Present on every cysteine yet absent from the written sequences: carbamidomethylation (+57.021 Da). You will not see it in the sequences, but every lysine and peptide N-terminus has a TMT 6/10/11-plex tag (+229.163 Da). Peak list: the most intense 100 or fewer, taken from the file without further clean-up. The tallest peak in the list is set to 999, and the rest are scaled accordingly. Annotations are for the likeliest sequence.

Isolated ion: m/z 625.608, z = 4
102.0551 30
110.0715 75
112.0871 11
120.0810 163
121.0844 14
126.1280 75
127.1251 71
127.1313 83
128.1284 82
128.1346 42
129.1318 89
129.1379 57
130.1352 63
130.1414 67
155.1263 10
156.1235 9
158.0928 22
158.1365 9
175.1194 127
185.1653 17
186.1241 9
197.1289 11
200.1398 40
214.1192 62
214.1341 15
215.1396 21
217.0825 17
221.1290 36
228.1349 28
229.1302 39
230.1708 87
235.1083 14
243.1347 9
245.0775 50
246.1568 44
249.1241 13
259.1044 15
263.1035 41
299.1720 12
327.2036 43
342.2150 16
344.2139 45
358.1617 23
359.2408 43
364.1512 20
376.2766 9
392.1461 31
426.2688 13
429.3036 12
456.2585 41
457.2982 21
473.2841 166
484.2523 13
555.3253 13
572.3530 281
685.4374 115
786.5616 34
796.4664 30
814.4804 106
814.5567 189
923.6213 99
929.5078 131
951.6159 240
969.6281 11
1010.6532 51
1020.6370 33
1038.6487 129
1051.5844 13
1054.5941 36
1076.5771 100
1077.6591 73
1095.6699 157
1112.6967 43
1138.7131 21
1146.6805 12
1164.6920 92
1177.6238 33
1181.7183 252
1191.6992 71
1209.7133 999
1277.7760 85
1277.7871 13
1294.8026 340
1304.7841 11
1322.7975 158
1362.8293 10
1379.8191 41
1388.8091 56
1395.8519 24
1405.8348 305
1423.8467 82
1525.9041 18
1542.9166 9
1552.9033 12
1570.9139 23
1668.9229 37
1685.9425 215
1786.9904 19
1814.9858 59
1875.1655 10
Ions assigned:
102.0551: imm E
110.0715: imm H
112.0871: imm R-NH3
120.0810: imm F
121.0844: imm F 13C
126.1280: tag reporter
127.1251: tag reporter
127.1313: tag reporter
128.1284: tag reporter
128.1346: tag reporter
129.1318: tag reporter
129.1379: tag reporter
130.1352: tag reporter
130.1414: tag reporter
158.0928: y1-NH3
175.1194: y1
186.1241: internal VN-CO
197.1289: internal IT-H2O
200.1398: internal NI-CO
214.1192: internal VN
215.1396: internal IT
217.0825: internal DE-CO
221.1290: internal TF-CO
228.1349: internal NI
229.1302: y2-NH3
230.1708: cleaved tag
235.1083: internal FD-CO
243.1347: internal EI
245.0775: internal DE
246.1568: y2
249.1241: internal TF
259.1044: internal SGN
263.1035: internal FD
299.1720: internal NIA
327.2036: internal IVN
342.2150: y3-NH3
344.2139: b1
358.1617: internal DEI
359.2408: y3
364.1512: internal TFD
392.1461: internal FDE
429.3036: a2
456.2585: y4-NH3
457.2982: b2
473.2841: y4
555.3253: y5-NH3
572.3530: y5
685.4374: y6
786.5616: a3
796.4664: y7-H2O
814.4804: y7
814.5567: b3
923.6213: a4
929.5078: y8
951.6159: b4
1010.6532: a5
1020.6370: b5-H2O
1038.6487: b5
1076.5771: y9
1077.6591: b6-H2O
1095.6699: b6
1177.6238: y10
1181.7183: a7
1191.6992: b7-H2O
1209.7133: b7
1294.8026: a8
1304.7841: b8-H2O
1322.7975: b8
1395.8519: a9
1405.8348: b9-H2O
1423.8467: b9
1542.9166: a10
1552.9033: b10-H2O
1570.9139: b10
1668.9229: b11-NH3
1685.9425: b11
1786.9904: a12
1814.9858: b12
First choice: NIKHSGNITFDEIVNIAR (confidence 0.99)
PTMs: only the fixed ones
Molecular formula: C105[13C]8H185N29[15N]2O32
Cleavages seen: 17 of 17
Neutral mass: 2498.403 Da

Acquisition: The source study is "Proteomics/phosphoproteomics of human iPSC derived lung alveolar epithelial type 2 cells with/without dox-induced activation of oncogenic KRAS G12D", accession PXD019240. The sample was sourced from Homo sapiens. The digesting enzyme was trypsin. Note that the instrument was Q Exactive HF-X. Multiply charged fragments may be listed at their singly charged m/z, since the data were charge-deconvoluted.